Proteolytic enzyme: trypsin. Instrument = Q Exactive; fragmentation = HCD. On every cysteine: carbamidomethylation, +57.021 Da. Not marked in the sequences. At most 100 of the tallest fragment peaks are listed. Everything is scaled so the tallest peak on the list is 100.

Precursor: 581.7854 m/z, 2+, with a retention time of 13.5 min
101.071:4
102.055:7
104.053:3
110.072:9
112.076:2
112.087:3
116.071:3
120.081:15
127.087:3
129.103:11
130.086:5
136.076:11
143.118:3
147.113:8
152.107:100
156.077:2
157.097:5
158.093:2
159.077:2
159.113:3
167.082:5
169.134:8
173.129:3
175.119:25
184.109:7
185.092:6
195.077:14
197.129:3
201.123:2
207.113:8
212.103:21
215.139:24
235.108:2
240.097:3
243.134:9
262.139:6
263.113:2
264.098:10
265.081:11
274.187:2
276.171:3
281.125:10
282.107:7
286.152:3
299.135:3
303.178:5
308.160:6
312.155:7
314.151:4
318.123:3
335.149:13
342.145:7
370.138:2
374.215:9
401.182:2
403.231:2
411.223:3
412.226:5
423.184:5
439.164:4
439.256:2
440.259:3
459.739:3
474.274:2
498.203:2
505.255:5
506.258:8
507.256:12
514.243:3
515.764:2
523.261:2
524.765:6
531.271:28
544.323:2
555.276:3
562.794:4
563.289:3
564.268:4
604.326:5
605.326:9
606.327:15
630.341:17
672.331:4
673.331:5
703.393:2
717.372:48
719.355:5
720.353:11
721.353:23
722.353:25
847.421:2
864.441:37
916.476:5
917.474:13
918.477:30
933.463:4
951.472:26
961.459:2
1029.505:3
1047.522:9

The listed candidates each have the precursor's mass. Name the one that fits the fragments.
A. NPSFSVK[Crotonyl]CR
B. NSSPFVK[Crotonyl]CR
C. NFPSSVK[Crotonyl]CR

A - NPSFSVK[Crotonyl]CR.

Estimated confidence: 99%
Fragment annotation: 175.12 is y1 +R | 335.15 is y2 +C | 531.27 is y3 +K[Crotonyl] | 630.34 is y4 +V | 717.37 is y5 +S | 864.44 is y6 +F | 951.47 is y7 +S | 524.77 is y8++ +P | 212.10 is b2 +NP | 299.14 is b3 +S | 158.09 is y1-NH3 | 318.12 is y2-NH3 | 514.24 is y3-NH3 | 847.42 is y6-NH3 | 933.46 is y7-H2O | 515.76 is y8-H2O++ | 195.08 is b2-NH3 | 281.13 is b3-H2O | 282.11 is b3-NH3 | 184.11 is a2 | 112.09 is immonium R-NH3 | 120.08 is immonium F